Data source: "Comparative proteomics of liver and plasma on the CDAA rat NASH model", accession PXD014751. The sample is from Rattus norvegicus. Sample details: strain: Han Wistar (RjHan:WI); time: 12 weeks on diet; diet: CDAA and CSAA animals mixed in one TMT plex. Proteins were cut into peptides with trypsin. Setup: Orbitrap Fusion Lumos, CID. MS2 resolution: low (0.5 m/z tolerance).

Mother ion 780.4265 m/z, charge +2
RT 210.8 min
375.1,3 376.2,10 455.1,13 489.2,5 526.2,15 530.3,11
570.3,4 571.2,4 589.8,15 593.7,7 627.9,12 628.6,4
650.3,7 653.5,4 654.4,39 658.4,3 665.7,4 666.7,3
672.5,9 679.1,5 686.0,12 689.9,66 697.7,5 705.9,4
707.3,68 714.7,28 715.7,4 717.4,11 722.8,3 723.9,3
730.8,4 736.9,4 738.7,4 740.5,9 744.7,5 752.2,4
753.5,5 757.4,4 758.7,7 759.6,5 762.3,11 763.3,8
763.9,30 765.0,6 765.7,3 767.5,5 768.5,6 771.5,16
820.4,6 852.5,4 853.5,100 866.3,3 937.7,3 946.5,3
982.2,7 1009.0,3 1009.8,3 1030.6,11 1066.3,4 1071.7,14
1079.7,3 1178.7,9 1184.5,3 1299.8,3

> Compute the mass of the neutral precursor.
First m/z − 1.00728, then × 2: 1558.838 Da.

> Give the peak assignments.
707.3 [y6]; 820.4 [y7]; 1030.6 [y9]; 530.3 [b4]; 740.5 [b6]; 853.5 [b7]; 1079.7 [b9]; 1178.7 [b10]; 771.5 [precursor-H2O++]

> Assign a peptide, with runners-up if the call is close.
[+229.1629]-AASAPLLPEVEAY
Certainty: 99%

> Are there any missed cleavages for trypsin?
Zero missed sites.